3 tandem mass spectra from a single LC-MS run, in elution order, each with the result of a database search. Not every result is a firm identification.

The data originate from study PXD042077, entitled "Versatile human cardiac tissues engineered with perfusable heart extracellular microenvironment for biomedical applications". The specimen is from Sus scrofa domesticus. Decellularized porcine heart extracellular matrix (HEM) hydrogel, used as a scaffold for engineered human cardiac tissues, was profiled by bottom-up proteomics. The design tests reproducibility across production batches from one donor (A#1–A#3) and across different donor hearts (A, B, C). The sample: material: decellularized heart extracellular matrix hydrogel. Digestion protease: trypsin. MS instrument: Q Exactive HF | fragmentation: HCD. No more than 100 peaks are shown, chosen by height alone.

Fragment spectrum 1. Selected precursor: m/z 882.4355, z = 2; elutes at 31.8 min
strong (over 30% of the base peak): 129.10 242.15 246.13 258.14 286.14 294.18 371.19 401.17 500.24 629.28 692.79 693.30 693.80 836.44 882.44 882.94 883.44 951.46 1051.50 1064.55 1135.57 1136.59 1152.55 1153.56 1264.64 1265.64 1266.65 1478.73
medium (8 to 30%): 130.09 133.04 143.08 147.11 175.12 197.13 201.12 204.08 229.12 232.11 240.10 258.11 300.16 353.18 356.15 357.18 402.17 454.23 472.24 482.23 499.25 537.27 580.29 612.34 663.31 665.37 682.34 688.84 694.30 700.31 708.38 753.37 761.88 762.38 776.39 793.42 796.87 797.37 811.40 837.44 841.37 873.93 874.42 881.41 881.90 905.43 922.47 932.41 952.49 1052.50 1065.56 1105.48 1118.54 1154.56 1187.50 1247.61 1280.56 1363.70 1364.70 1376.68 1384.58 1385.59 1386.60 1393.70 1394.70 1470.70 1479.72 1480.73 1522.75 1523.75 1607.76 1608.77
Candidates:
#1 [Carbamidomethyl]-VEDVEALDQKGYNAR (very likely)
Calculated mass: 1762.8486 Da | Precursor error: +4.5 ppm
Peaks accounted for: 129.10 is a1, 175.12 is y1, 258.14 is a2, 286.14 is b2, 300.16 is internal VEA, 357.18 is internal LDQ, 401.17 is b3, 402.17 is b3 iso1, 472.24 is a4, 482.23 is b4-H2O, 500.24 is b4, 580.29 is y5, 629.28 is b5, 700.31 is b6, 708.38 is y6, 836.44 is y7, 837.44 is y7 iso1, 873.93 is precursor-NH3^2+, 882.44 is precursor^2+, 882.94 is precursor^2+ iso1, 883.44 is precursor^2+ iso2, 951.46 is y8, 1064.55 is y9, 1065.56 is y9 iso1, 1135.57 is y10, 1136.59 is y10 iso1, 1247.61 is y11-NH3, 1264.64 is y11, 1363.70 is y12, 1364.70 is y12 iso1, 1478.73 is y13, 1607.76 is y14, 1608.77 is y14 iso1

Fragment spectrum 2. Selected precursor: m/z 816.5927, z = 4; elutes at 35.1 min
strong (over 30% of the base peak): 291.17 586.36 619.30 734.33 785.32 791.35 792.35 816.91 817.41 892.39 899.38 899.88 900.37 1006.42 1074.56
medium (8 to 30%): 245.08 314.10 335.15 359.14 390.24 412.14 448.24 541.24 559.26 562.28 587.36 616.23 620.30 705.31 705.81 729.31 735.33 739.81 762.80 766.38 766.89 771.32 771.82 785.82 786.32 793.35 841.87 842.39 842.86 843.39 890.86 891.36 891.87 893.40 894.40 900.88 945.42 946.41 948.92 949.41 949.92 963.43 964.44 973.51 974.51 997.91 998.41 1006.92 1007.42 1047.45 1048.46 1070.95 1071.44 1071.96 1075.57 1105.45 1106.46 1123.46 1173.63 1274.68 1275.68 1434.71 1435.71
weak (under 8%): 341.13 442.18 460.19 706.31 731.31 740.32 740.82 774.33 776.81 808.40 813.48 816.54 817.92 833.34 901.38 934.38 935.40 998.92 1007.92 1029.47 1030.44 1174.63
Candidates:
#1 C[Carbamidomethyl]NHGFILSHNNDC[Carbamidomethyl]IDVDEC[Carbamidomethyl]ATGN[Deamidated]GNLC[Carbamidomethyl]R (near certain)
Calculated mass: 3262.3285 Da | Precursor error: +4.0 ppm
Peaks accounted for: 245.08 is internal DE, 335.15 is y2, 412.14 is b3, 448.24 is y3, 562.28 is y4, 616.23 is b5, 619.30 is y5, 620.30 is y5 iso1, 705.31 is b12^2+, 705.81 is b12^2+ iso1, 706.31 is b12^2+ iso2, 729.31 is b6, 734.33 is y6, 735.33 is y6 iso1, 774.33 is y7-NH3, 776.81 is b13-NH3^2+, 785.32 is b13^2+, 785.82 is b13^2+ iso1, 786.32 is b13^2+ iso2, 791.35 is y7, 792.35 is y7 iso1, 793.35 is y7 iso2, 833.34 is b14-NH3^2+, 841.87 is b14^2+, 842.39 is b7, 843.39 is b7 iso1, 890.86 is b15-NH3^2+, 891.36 is b15-NH3^2+ iso1, 891.87 is b15-NH3^2+ iso2, 892.39 is y8, 893.40 is y8 iso1, 894.40 is y8 iso2, 899.38 is b15^2+, 899.88 is b15^2+ iso1, 900.37 is b15^2+ iso2, 900.88 is b15^2+ iso3, 945.42 is y9-H2O, 946.41 is y9-NH3, 948.92 is b16^2+, 963.43 is y9, 964.44 is y9 iso1, 997.91 is b17-NH3^2+, 998.41 is b17-NH3^2+ iso1, 998.92 is b17-NH3^2+ iso2, 1006.42 is b17^2+, 1006.92 is b17^2+ iso1, 1007.42 is b17^2+ iso2, 1007.92 is b17^2+ iso3, 1070.95 is b18^2+, 1071.44 is b18^2+ iso1, 1105.45 is y10-H2O, 1106.46 is y10-H2O iso1, 1123.46 is y10

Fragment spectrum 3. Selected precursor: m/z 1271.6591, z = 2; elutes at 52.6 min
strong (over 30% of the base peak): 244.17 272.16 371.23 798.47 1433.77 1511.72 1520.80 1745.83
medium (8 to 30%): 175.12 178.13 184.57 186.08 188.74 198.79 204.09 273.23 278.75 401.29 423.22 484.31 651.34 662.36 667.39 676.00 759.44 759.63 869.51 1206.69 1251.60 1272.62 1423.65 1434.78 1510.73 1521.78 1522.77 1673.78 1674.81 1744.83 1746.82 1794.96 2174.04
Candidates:
#1 [Carbamidomethyl]-TLVLSNLAYSATEETLQEVFEK (toss-up)
Peaks accounted for: 244.17 is a2, 272.16 is b2, 371.23 is b3, 423.22 is y3, 484.31 is b4, 798.47 is b7, 869.51 is b8, 1251.60 is y10, 1510.73 is y13, 1511.72 is y13 iso1, 1673.78 is y14, 1744.83 is y15, 1745.83 is y15 iso1, 1746.82 is y15 iso2